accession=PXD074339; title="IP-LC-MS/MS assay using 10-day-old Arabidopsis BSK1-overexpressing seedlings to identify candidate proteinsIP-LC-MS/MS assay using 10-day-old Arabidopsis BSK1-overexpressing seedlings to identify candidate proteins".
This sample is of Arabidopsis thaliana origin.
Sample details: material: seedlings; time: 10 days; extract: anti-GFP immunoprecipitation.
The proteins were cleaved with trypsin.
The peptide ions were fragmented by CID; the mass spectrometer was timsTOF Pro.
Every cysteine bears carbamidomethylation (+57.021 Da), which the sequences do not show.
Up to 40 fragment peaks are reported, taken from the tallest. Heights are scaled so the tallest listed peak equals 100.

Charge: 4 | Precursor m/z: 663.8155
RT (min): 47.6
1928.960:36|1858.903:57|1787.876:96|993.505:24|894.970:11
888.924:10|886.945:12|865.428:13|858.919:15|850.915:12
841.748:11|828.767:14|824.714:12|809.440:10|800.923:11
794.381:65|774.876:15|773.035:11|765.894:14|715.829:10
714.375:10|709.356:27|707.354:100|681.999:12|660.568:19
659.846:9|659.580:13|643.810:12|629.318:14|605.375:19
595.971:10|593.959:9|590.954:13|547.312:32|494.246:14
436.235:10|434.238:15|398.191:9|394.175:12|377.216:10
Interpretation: LGFNFDLNKHCAIEGAASCLGTEK 0.60
Observed mass: 2651.233 Da
Fragment assignments: y6 (707.354) | b16 (1787.876) | y7 (794.381) | b17 (1858.903) | y5 (547.312) | b12^2 (709.356) | b15^2 (858.919) | b13^2 (765.894) | y8 (865.428) | prec-17^4 (659.580)